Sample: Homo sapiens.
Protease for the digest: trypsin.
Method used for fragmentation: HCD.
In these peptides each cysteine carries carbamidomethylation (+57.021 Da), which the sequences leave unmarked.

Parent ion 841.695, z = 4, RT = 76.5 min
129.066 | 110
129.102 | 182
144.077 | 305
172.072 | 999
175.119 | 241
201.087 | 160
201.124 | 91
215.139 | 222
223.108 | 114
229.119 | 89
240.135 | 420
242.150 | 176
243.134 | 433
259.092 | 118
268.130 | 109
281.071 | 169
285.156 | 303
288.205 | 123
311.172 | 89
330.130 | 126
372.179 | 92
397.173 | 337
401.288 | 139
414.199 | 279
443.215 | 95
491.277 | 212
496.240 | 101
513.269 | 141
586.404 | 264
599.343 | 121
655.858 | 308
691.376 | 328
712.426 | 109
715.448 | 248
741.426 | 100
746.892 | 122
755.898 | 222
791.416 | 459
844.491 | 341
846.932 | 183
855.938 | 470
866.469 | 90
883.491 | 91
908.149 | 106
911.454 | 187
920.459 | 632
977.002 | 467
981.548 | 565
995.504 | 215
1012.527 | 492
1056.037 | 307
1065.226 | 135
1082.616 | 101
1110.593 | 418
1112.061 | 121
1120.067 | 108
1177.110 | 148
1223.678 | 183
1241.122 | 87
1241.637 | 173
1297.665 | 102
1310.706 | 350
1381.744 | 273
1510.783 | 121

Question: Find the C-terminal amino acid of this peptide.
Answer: Residue: arginine (R).

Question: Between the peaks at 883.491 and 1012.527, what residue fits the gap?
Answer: The gap is 129.036, which matches glutamate (E), residue mass 129.043.

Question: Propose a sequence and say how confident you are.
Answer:
1. [+43.0058]-QLEVEKLELQSALEEAEASLEHEEGKILR, probability 99%

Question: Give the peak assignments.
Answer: 144.077 -> a1, 172.072 -> b1, 175.119 -> y1, 201.087 -> EA internal, 201.124 -> SL internal, 215.139 -> LE-CO internal, 229.119 -> EV internal, 242.150 -> LQ internal, 243.134 -> LE internal, 259.092 -> EE internal, 268.130 -> b2-NH3, 285.156 -> b2, 288.205 -> y2, 330.130 -> EEA internal, 372.179 -> LEE internal, 397.173 -> b3-NH3, 401.288 -> y3, 414.199 -> b3, 443.215 -> ALEE internal, 491.277 -> y8^2, 496.240 -> b4-NH3, 513.269 -> b4, 586.404 -> y5, 655.858 -> y11^2, 691.376 -> y12^2, 715.448 -> y6, 746.892 -> y13-H2O^2, 755.898 -> y13^2, 791.416 -> y14^2, 844.491 -> y7, 846.932 -> y15-H2O^2, 855.938 -> y15^2, 866.469 -> b7-NH3, 883.491 -> b7, 908.149 -> y24^3, 911.454 -> y16-H2O^2, 920.459 -> y16^2, 977.002 -> y17^2, 981.548 -> y8, 995.504 -> b8-NH3, 1012.527 -> b8, 1056.037 -> y19^2, 1110.593 -> y9, 1120.067 -> y20^2, 1223.678 -> y10, 1241.122 -> y22^2, 1297.665 -> y23^2, 1310.706 -> y11, 1381.744 -> y12, 1510.783 -> y13

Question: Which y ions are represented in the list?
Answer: y1, y2, y3, y5, y6, y7, y8, y9, y10, y11, y12, y13, y14, y15, y16, y17, y19, y20, y22, y23 and y24.

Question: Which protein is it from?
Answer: Myosin-6 (MYH6, P13533), residues 1534 to 1562.

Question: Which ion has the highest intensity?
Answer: The annotation at m/z 172.072 is b1, which stands for the first residue (Q), charge 1+.

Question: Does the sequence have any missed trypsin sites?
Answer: Uncut after K6 and K26; total 2.